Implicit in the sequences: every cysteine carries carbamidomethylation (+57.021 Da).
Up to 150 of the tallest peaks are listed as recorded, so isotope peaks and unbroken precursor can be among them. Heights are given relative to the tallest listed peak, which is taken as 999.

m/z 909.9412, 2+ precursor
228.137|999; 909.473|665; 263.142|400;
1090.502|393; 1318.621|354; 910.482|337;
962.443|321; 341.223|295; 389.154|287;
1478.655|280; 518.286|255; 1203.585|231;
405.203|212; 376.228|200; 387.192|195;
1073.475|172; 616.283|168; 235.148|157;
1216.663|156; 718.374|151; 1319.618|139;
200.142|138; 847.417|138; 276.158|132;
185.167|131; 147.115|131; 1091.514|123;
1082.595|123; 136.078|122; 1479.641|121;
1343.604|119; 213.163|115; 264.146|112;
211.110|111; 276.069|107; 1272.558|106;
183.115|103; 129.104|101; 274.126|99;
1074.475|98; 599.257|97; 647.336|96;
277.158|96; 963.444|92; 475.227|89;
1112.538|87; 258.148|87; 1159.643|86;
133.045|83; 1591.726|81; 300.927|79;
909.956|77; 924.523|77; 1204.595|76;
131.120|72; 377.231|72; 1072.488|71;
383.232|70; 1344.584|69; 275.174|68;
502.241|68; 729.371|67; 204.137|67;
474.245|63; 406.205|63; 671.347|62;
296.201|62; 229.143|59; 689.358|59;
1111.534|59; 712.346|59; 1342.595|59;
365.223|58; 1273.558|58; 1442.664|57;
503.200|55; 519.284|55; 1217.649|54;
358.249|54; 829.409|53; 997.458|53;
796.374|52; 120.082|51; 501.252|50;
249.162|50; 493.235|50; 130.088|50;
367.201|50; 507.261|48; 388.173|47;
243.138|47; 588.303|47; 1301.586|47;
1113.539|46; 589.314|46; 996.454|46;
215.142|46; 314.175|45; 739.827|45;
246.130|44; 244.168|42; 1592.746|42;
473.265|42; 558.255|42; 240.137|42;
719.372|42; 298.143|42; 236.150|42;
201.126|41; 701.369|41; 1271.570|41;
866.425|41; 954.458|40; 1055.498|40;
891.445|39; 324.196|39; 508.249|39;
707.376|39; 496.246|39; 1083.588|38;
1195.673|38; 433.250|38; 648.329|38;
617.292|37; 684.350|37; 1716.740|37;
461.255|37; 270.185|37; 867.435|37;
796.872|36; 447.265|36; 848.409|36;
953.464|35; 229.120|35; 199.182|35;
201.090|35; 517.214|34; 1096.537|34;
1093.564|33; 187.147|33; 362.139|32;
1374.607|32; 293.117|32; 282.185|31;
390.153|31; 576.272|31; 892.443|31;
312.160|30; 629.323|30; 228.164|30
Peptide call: LNLCDIQDEAEIEEK
Probability: 0.99
Mods: only the fixed ones | Calculated monoisotopic mass: 1817.8353 Da | Precursor mass error: +17.9 ppm | Bond coverage: 13 of 14 | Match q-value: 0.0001 | Precursor neutral mass: 1817.868 Da
Fragment assignments:
ion	m/z
y1-H2O	129.104
y1-NH3	130.088
C(cam) immonium	133.045
y1	147.115
a2	200.142
int. EA	201.090
int. DI-CO	201.126
b2-NH3	211.110
int. EI-CO	215.142
b2	228.137
int. DI	229.120
b2+i	229.143
int. EI	243.138
int. LC-CO	246.130
y2-H2O	258.148
int. LC	274.126
int. CD	276.069
y2	276.158
int. AEI	314.175
b3-NH3	324.196
b3	341.223
y3-H2O	387.192
y3-NH3	388.173
int. LCD	389.154
y3	405.203
y3+i	406.205
b4	501.252
int. LCDI	502.241
int. NLCD	503.200
int. CDIQ	517.214
y4	518.286
y4+i	519.284
b5-NH3	599.257
b5	616.283
y5-H2O	629.323
y5	647.336
b6-NH3	712.346
y6	718.374
y6+i	719.372
b6	729.371
y12^2	739.827
y13^2	796.374
y13^2+i	796.872
y7-H2O	829.409
y7	847.417
b8-H2O	954.458
y8	962.443
y8+i	963.444
y9-H2O	1072.488
y9-NH3	1073.475
y9-NH3+i	1074.475
y9	1090.502
y9+i	1091.514
y10	1203.585
y10+i	1204.595
b11	1301.586
y11	1318.621
y11+i	1319.618
y12	1478.655
y13	1591.726

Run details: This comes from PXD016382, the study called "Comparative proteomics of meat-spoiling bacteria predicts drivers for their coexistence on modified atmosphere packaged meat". Sample conditions: material: bacterial cells; medium: meat simulation medium; time: exponential growth phase. enzyme=trypsin. These are HCD spectra acquired on Q Exactive HF-X.